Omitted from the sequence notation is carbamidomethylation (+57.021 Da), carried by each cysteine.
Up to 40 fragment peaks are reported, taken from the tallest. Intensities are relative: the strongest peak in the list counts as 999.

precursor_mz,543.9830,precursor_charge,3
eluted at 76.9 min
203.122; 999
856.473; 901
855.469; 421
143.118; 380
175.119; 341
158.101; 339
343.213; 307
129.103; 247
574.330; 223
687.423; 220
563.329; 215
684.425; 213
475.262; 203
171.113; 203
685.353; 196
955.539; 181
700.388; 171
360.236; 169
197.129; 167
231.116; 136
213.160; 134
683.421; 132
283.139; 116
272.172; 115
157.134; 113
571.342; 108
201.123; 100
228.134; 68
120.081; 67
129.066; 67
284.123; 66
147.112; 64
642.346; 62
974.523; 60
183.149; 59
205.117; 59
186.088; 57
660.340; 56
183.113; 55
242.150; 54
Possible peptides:
1. GLPGQYTLILVDGKR (confidence 0.90)
Modified residues: none | Chemical formula: C74H124N20O21 | Theoretical neutral mass: 1628.9250 Da | Bond coverage: 6 of 14 | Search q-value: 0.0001 | Organism: Paracoccus denitrificans | Neutral mass: 1628.927 Da | Residues whose order the peaks leave open: G1-L2, P3-I9, G13-K14
Labelled peaks:
143.12 a2
175.12 y1
343.21 y3-NH3
574.33 y5
687.42 y6
475.26 y4
171.11 b2
360.24 y3
283.14 internal PGQ
660.34 internal PGQYTL

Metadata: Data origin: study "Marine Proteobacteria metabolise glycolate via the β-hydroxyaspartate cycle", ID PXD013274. The sample was taken from Paracoccus denitrificans PD1222. Sample conditions: strain: PD1222; material: cells; time: mid-exponential phase; extract: SDS lysate, tryptic peptides (SP3). The proteins underwent trypsin digestion. MS/MS acquired on Q Exactive.